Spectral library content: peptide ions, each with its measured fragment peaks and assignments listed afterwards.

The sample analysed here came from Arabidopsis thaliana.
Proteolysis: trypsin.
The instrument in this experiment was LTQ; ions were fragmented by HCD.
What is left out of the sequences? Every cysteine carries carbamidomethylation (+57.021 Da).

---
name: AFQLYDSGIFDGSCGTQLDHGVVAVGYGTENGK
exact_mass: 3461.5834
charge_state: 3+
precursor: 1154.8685
mz: [101.071, 120.081, 129.065, 136.076, 191.117, 197.129, 204.134, 214.155, 219.112, 236.139, 242.149, 276.134, 318.177, 347.171, 388.191, 389.224, 405.212, 415.236, 417.212, 432.260, 447.220, 459.225, 460.255, 465.215, 502.224, 503.214, 510.232, 520.241, 533.196, 548.267, 551.207, 578.296, 595.324, 605.290, 623.321, 629.255, 738.344, 768.356, 808.354, 825.372, 864.395, 882.399, 924.441, 951.471, 978.463, 995.479, 1031.483, 1094.542, 1103.515, 1161.032, 1234.562, 1250.634, 1291.094, 1319.614, 1354.608, 1363.137, 1387.702, 1412.140, 1412.616, 1420.651, 1493.674, 1502.182, 1558.720, 1739.856]
ab: [52, 18, 5, 11, 30, 4, 5, 10, 32, 5, 12, 15, 13, 100, 4, 3, 4, 4, 4, 6, 4, 4, 31, 5, 3, 5, 3, 8, 4, 4, 5, 5, 5, 16, 7, 3, 4, 7, 5, 40, 3, 7, 11, 3, 3, 21, 4, 12, 18, 8, 22, 8, 4, 9, 3, 10, 5, 4, 4, 10, 4, 9, 4, 4]
label: ["imm(Q)", "imm(F)", null, "imm(Y)", "a2", null, "y2", "int QL-CO", "b2", null, "int QL", "int FQ", "y3", "b3", null, null, "int QLY", null, null, "a4", "y4", null, "b4", null, null, null, null, "int QLYD", null, "y5", null, null, "a5", "y6", "b5", null, "b6", "y7", "b7-NH3", "b7", "b8-H2O", "b8", "y9", "y19 2+", "b9-NH3", "b9", "y20 2+", "y11", "y22 2+", "y23 2+", "b23 2+", "y13", "y25 2+", "b25 2+", "y27-NH3 2+", "y27 2+", "y14", "y28-NH3 2+", null, "y28 2+", "y29-NH3 2+", "y29 2+", "y30 2+", null]
How sure: very high, 99%

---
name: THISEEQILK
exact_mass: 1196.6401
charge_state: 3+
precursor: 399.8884
mz: [101.071, 102.055, 110.072, 116.071, 120.081, 127.087, 129.102, 130.086, 136.076, 143.118, 147.113, 156.076, 159.092, 159.113, 169.097, 175.092, 175.119, 183.149, 185.165, 187.108, 188.070, 196.144, 197.129, 199.180, 201.122, 207.113, 211.144, 213.160, 214.118, 219.149, 221.128, 229.092, 229.118, 235.106, 239.114, 244.166, 251.150, 260.197, 268.166, 274.187, 304.161, 352.198, 357.250, 371.240, 373.282, 387.272, 419.230, 439.231, 467.299, 484.315, 486.267, 487.270, 499.297, 500.362, 516.239, 523.262, 550.263, 551.267, 566.293, 587.372, 634.339, 653.325, 697.325, 698.336]
ab: [8, 19, 19, 9, 100, 15, 44, 23, 18, 8, 44, 10, 9, 13, 10, 8, 37, 10, 13, 9, 12, 7, 10, 13, 8, 15, 6, 8, 6, 21, 6, 10, 6, 7, 31, 31, 8, 24, 7, 15, 9, 23, 7, 17, 7, 25, 8, 7, 7, 8, 13, 14, 10, 8, 11, 26, 18, 20, 11, 8, 18, 17, 7, 20]
label: ["imm(Q)", "imm(E)", "imm(H)", null, null, null, "y1-H2O", "y1-NH3", null, null, "y1", null, null, null, null, null, null, null, null, null, null, null, null, null, null, null, null, null, null, null, null, null, null, null, "b2", null, null, "y2", null, null, null, "b3", null, null, "y3", null, null, "b4", null, "y4-NH3", null, null, null, null, null, null, "b5-H2O", null, null, null, null, null, null, null]
How sure: very high, 99%

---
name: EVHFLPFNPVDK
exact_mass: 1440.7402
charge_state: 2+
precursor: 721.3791
mz: [110.071, 120.081, 129.102, 130.085, 136.075, 143.118, 147.112, 157.097, 157.133, 171.149, 173.128, 183.112, 185.128, 199.142, 199.179, 200.138, 201.123, 215.102, 227.101, 227.174, 228.133, 242.149, 246.182, 251.101, 262.138, 279.097, 282.180, 284.159, 285.132, 286.138, 299.206, 303.704, 313.222, 319.160, 325.185, 341.218, 348.164, 366.175, 426.302, 431.153, 432.245, 449.163, 458.260, 513.245, 547.266, 557.290, 557.792, 591.296, 607.320, 694.339, 807.425, 816.420, 829.430, 864.443, 929.504, 977.531, 986.513, 1043.547, 1076.570, 1099.590, 1100.588, 1113.575, 1114.585, 1165.597]
ab: [19, 23, 34, 12, 54, 11, 30, 23, 12, 12, 18, 15, 16, 8, 15, 8, 25, 11, 10, 10, 100, 32, 12, 15, 7, 31, 7, 7, 8, 14, 26, 7, 39, 10, 7, 34, 11, 21, 8, 9, 14, 14, 15, 9, 7, 7, 11, 7, 12, 24, 7, 20, 20, 50, 8, 14, 40, 7, 9, 9, 9, 25, 33, 8]
label: ["imm(H)", "imm(F)", "y1-H2O", "y1-NH3", null, null, "y1", null, null, null, null, null, null, null, null, null, "a2", null, null, null, null, null, null, null, "y2", null, null, null, null, null, null, null, null, null, null, null, "b3-H2O", "b3", null, null, null, null, "y4", "b4", null, null, null, null, "y10 2+", null, null, "y7", null, null, "y8", null, null, null, "y9", null, null, null, null, null]
How sure: very high, 99%